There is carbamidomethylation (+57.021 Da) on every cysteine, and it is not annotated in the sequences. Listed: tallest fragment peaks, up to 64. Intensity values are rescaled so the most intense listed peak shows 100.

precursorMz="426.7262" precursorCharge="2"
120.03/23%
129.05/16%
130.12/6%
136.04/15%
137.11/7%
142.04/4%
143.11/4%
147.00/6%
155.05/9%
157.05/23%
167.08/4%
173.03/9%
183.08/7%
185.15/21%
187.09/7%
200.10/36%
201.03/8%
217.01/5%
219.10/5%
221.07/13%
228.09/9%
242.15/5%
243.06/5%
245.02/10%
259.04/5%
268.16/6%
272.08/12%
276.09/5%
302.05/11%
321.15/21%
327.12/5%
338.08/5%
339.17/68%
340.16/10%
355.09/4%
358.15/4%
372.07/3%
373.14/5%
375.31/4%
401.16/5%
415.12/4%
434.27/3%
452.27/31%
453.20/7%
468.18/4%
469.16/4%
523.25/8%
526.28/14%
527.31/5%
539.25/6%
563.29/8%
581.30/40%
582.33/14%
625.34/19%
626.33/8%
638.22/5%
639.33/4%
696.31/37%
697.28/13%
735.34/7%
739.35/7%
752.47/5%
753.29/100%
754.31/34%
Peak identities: 185.15: y1, 242.15: y2, 339.17: y3, 452.27: y4, 581.30: y5, 696.31: y6, 753.29: y7, 157.05: b2, 272.08: b3, 401.16: b4, 167.08: y1-H2O, 321.15: y3-H2O, 434.27: y4-H2O, 563.29: y5-H2O, 735.34: y7-H2O, 129.05: a2, 373.14: a4, 453.20: y4 isotope, 582.33: y5 isotope, 697.28: y6 isotope, 754.31: y7 isotope
Best hit: VGDELPGR(+10)
Confidence: secure
Modifications: a heavy SILAC label on R8; Formula: C29[13C]6H59N7[15N]4O13; Matched intensity: 58%; Bond coverage: 7 of 7; Protein: rRNA biogenesis protein RRP5 (RRP5, Q05022); Residues: 1087-1094; Order not shown by the fragments: none

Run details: Sampled organism(s): Saccharomyces cerevisiae. Recorded for this sample: material: chromatin fraction. Digestion protease: trypsin. Fragmentation was carried out by HCD, with Orbitrap Fusion as the instrument. MS2 resolution: low (0.5 m/z tolerance).